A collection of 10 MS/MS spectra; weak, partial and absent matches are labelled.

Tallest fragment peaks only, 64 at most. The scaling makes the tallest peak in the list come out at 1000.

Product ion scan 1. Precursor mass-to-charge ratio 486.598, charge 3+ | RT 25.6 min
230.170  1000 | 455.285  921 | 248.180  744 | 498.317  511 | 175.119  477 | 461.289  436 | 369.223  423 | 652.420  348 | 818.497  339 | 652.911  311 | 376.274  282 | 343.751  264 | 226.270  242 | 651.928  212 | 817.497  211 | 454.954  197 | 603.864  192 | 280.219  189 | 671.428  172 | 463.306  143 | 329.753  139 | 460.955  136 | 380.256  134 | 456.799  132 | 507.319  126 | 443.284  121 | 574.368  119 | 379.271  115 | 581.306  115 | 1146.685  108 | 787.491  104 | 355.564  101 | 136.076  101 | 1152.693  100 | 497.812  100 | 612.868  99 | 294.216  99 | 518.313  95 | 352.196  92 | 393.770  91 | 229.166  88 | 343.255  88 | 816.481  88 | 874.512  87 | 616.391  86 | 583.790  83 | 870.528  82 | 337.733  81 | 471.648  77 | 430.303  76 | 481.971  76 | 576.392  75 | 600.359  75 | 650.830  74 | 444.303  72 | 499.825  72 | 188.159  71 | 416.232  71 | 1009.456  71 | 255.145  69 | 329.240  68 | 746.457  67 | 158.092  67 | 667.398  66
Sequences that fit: unassigned

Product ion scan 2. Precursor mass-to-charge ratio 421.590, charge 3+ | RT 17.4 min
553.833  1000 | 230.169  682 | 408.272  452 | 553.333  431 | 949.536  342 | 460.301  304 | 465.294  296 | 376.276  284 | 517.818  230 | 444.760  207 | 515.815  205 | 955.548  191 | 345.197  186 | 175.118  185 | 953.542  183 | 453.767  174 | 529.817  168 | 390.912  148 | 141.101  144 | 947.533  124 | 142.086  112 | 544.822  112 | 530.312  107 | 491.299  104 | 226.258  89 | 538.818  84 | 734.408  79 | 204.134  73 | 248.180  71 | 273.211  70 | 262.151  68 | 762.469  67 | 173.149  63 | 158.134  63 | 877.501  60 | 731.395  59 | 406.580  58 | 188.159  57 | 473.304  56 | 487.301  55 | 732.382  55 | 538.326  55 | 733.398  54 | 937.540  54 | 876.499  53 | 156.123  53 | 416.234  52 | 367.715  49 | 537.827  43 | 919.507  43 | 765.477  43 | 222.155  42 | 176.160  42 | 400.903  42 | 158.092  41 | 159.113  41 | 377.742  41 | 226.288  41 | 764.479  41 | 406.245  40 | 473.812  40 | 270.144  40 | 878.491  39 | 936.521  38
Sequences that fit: not identified

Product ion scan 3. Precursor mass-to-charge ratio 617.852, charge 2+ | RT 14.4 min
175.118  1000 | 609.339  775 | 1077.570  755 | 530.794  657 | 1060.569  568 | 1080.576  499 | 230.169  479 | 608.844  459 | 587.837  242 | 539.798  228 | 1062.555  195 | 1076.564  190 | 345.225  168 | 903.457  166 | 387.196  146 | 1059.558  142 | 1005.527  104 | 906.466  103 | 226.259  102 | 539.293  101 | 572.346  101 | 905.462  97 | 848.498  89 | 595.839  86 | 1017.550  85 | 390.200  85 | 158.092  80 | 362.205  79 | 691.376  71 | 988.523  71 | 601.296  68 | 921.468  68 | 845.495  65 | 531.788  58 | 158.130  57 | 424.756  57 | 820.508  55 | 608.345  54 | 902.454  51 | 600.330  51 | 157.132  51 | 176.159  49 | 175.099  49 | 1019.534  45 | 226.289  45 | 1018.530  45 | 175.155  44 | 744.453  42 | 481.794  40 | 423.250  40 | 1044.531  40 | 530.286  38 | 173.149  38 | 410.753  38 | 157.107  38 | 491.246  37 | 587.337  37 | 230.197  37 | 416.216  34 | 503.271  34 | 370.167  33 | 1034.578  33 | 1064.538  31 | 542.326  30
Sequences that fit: no confident match

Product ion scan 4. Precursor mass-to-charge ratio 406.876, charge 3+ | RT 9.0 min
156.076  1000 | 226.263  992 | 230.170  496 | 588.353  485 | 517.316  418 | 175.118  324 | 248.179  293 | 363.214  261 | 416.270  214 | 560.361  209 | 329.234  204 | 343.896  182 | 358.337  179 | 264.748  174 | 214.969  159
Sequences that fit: {"(tmt)-VSTAHSNHH": "strong"}
Fragment ions: y1 (156.076) | cleaved tag (230.170) | b1 (329.234) | b5++ (363.214) | b2 (416.270) | b3 (517.316) | a4 (560.361) | b4 (588.353)

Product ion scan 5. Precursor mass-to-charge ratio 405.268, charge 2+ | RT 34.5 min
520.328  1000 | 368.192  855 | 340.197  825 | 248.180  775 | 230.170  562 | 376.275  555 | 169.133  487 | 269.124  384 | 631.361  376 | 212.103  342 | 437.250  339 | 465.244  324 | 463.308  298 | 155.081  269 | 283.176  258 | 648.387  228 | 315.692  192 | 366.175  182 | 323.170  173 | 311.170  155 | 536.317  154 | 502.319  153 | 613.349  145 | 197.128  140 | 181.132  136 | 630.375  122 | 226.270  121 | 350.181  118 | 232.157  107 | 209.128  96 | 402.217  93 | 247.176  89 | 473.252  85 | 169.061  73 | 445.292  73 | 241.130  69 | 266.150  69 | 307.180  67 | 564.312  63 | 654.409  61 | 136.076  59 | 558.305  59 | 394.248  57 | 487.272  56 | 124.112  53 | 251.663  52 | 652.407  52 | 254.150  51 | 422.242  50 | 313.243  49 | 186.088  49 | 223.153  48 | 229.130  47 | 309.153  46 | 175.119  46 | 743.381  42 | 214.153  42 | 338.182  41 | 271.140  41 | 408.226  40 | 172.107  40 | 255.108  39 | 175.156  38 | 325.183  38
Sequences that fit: unassigned

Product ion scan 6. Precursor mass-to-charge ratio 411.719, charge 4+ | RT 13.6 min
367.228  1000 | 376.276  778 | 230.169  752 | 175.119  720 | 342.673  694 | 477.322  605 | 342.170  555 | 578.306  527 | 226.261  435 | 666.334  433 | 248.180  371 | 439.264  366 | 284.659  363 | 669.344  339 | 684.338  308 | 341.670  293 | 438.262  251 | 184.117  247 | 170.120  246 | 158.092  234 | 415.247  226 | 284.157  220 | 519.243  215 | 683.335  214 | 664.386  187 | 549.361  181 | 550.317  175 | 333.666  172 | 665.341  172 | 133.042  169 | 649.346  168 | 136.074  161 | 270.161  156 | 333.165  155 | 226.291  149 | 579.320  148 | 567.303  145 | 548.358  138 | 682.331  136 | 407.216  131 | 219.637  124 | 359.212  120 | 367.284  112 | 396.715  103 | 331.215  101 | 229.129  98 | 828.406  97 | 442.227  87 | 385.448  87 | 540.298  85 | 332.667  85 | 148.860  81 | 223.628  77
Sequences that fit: no reliable match

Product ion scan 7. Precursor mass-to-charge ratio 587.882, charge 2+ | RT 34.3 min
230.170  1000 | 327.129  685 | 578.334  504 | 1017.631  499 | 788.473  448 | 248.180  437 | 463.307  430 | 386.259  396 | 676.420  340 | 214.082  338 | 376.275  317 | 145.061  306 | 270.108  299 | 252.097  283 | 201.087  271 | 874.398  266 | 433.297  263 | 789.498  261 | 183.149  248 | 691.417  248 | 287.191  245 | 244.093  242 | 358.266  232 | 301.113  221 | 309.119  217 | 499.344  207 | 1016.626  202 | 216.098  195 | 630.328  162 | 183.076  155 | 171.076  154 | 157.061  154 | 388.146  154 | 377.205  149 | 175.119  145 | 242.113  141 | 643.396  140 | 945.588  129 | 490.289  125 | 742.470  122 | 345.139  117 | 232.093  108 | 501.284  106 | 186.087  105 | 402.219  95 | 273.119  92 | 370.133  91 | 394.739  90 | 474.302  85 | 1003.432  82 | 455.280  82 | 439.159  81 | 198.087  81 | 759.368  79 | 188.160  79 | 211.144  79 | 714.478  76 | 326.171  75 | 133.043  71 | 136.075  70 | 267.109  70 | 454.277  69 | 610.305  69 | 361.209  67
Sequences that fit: {"(tmt)-GVISGVGK(tmt)": "moderate"}
Fragment ions: cleaved tag (230.170) | b1 (287.191) | a2 (358.266) | y1 (376.275) | b2 (386.259) | y2 (433.297) | b3 (499.344) | b5 (643.396) | y5 (676.420) | b6 (742.470) | y6 (789.498)

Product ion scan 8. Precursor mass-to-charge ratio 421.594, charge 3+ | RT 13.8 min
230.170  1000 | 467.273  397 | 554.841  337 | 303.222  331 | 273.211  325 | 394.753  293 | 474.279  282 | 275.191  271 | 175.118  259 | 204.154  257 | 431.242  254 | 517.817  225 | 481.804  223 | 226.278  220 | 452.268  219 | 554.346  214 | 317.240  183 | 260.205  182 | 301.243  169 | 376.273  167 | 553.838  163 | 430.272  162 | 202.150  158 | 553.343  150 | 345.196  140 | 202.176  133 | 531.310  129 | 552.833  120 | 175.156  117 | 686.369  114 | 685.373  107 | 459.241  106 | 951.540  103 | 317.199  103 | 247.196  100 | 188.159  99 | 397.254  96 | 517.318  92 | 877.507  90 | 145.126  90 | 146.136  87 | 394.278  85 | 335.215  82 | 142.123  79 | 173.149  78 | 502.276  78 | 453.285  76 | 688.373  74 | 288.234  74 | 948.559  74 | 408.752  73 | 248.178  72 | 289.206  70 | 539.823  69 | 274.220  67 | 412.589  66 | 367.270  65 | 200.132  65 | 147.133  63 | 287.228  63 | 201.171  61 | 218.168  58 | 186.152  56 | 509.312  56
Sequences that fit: unassigned

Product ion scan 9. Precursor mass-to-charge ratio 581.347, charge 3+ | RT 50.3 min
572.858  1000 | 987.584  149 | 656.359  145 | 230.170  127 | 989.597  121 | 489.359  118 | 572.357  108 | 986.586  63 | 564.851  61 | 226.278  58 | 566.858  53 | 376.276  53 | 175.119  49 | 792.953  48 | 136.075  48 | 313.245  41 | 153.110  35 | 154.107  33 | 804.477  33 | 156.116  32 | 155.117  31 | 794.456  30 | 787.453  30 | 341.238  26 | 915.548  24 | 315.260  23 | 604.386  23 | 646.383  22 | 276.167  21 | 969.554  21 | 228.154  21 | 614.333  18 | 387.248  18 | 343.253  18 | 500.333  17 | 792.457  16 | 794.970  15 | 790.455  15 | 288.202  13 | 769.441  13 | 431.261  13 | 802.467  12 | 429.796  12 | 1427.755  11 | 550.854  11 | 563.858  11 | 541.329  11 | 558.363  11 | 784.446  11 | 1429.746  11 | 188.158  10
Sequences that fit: {"(tmt)-GK(tmt)EIIEYYLR": "moderate"}
Fragment ions: imm(Y) (136.075) | y1 (175.119) | cleaved tag (230.170) | y2 (288.202) | b3++ (387.248) | b5++ (500.333) | b6++ (564.851) | y4 (614.333) | b7++ (646.383) | b9++ (784.446)

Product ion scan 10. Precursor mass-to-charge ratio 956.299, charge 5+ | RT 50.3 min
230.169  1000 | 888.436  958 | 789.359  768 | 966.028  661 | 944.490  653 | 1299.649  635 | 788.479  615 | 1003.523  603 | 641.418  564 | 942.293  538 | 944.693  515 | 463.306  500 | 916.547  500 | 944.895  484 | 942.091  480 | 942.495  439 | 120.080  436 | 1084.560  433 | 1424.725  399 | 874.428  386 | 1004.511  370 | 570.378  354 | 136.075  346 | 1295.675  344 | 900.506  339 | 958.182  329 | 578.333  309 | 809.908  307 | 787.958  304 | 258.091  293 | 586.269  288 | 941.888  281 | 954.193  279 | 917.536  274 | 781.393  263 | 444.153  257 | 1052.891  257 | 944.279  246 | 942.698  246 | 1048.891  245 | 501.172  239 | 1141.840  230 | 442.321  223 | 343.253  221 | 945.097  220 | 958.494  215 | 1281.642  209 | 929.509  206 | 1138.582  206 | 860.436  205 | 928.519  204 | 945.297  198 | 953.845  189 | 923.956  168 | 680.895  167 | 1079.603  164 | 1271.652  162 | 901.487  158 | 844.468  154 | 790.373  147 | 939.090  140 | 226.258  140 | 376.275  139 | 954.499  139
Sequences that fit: no peptide assigned

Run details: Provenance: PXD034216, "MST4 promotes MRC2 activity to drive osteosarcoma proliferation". Organism of origin: Homo sapiens. Recorded for this sample: strain: SaOS-2; material: osteosarcoma cells; tmt mix: MST4 overexpression and empty vector control, three replicates each. enzyme=trypsin. Instrument and fragmentation method: Orbitrap Fusion, HCD.